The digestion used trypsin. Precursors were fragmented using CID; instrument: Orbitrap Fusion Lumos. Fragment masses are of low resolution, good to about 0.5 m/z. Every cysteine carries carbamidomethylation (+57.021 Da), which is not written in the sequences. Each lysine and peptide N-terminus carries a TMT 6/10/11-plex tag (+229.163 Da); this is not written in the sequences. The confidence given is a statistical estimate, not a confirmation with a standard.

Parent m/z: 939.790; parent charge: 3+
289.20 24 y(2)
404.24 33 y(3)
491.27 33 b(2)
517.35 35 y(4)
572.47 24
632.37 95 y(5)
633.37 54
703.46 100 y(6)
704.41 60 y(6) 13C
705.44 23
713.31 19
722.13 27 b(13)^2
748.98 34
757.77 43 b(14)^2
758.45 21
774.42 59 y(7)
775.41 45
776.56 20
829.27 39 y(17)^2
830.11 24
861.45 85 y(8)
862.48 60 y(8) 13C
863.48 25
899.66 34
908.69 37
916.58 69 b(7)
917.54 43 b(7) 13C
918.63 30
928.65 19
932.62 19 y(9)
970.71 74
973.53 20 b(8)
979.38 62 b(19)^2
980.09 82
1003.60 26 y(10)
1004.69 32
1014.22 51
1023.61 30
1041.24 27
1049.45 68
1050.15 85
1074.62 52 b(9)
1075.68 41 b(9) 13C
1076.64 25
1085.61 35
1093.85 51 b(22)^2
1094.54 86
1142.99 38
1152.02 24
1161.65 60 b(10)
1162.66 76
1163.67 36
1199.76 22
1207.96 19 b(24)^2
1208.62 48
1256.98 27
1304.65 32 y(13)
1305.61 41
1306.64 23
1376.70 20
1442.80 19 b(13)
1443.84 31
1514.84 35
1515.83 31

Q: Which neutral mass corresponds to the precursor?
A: 2816.348 Da = 3 × (m/z − 1.00728).

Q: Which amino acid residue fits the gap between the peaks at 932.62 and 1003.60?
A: The gap amounts to 70.98; the matching residue is alanine (A) at residue mass 71.04.

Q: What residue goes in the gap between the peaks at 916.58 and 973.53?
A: Observed difference: 56.95. Matching residue: glycine (G). Residue mass: 57.02.

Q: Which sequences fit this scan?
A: CTPGTGLGTSPALAGDEAASAADLDNR [99%]

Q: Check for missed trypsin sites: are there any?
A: Missed cleavages: none.

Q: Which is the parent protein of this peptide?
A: Insulin receptor substrate 1 (IRS1, P35568), residues 494 to 520.